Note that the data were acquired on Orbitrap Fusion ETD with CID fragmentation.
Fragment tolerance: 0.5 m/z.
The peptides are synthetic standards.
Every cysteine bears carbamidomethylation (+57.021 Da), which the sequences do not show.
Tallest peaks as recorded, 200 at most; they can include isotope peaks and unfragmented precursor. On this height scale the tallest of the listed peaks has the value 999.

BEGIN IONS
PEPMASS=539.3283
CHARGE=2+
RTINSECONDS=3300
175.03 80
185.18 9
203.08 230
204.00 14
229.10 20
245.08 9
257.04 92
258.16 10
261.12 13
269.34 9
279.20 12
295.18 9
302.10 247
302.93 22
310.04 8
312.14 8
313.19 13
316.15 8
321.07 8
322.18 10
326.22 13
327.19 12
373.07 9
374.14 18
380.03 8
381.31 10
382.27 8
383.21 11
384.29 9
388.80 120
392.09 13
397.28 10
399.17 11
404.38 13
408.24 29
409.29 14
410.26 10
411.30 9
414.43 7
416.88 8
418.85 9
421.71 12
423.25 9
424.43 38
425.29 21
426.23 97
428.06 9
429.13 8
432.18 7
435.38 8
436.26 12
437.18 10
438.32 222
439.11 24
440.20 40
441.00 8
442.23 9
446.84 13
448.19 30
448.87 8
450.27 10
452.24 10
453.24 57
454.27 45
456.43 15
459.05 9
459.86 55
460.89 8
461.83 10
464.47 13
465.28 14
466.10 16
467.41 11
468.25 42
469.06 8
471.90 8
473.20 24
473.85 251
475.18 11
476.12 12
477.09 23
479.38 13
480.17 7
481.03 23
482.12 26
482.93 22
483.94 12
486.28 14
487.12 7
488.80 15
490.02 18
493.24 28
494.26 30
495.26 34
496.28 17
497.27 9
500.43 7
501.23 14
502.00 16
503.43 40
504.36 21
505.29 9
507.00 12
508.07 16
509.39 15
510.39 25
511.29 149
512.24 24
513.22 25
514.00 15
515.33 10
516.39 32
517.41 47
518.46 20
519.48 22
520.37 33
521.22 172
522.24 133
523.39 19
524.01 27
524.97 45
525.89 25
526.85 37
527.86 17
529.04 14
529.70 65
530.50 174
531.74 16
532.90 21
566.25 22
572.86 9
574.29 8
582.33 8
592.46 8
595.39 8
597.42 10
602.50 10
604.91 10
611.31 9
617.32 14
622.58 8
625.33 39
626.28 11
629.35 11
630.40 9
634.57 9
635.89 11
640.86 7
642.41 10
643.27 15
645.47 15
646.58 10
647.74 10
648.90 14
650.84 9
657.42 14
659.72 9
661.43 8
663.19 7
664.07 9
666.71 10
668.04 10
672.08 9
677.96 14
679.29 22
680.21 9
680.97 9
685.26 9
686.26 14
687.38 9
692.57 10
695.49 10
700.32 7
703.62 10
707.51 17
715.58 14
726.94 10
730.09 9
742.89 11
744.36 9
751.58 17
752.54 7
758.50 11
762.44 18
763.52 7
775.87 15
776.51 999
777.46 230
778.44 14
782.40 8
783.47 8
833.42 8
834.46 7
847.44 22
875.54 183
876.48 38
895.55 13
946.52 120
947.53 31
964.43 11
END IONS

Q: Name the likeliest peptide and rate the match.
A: AMVPLLHIAL
Estimated confidence: 0.99

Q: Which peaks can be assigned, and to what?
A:
m/z 175.03: a2
m/z 203.08: b2 or y2
m/z 302.10: b3
m/z 388.80: y7++
m/z 438.32: y8++ or b8++
m/z 453.24: y4
m/z 473.85: b9++
m/z 494.26: b5-H2O
m/z 512.24: b5
m/z 530.50: parent-H2O++
m/z 566.25: y5
m/z 625.33: b6
m/z 626.28: b6 13C
m/z 776.51: y7
m/z 777.46: y7 13C
m/z 875.54: y8
m/z 876.48: y8 13C
m/z 946.52: b9
m/z 947.53: b9 13C